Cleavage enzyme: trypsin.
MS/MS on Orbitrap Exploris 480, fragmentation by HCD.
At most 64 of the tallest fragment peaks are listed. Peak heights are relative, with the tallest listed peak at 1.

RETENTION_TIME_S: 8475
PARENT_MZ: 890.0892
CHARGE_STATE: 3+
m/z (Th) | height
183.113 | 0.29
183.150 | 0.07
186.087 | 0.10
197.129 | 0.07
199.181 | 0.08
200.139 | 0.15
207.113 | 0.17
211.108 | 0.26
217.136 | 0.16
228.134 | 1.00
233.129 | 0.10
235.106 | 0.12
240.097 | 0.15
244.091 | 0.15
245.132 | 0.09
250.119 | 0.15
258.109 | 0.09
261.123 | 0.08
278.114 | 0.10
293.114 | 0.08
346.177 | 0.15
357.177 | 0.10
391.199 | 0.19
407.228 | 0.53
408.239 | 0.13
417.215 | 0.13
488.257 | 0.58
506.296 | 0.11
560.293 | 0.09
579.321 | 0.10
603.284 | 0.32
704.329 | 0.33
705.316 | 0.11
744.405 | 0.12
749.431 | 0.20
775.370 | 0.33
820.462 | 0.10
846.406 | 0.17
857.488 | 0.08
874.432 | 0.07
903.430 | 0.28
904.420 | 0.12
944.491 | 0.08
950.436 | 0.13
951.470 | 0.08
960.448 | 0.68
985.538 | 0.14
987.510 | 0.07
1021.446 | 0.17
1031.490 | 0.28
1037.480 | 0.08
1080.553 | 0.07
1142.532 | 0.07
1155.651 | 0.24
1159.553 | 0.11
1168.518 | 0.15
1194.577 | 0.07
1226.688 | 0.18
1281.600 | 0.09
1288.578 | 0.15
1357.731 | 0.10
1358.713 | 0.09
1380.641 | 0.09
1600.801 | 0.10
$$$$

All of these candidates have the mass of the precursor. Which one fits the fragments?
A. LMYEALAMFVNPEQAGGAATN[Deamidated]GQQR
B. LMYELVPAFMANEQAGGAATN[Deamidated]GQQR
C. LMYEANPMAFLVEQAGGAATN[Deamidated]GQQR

Option C: LMYEANPMAFLVEQAGGAATN[Deamidated]GQQR.

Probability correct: 0.99
Explained peaks: internal AGG at 186.087; a2 at 217.136; b2 at 245.132; internal VEQ at 357.177; y4 at 488.257; internal PMAFL at 560.293; y5 at 603.284; y6 at 704.329; y7 at 775.370; y8 at 846.406; y9 at 903.430; y10 at 960.448; b9 at 1021.446; y11 at 1031.490; y12 at 1159.553; b10 at 1168.518; b11 at 1281.600; y13 at 1288.578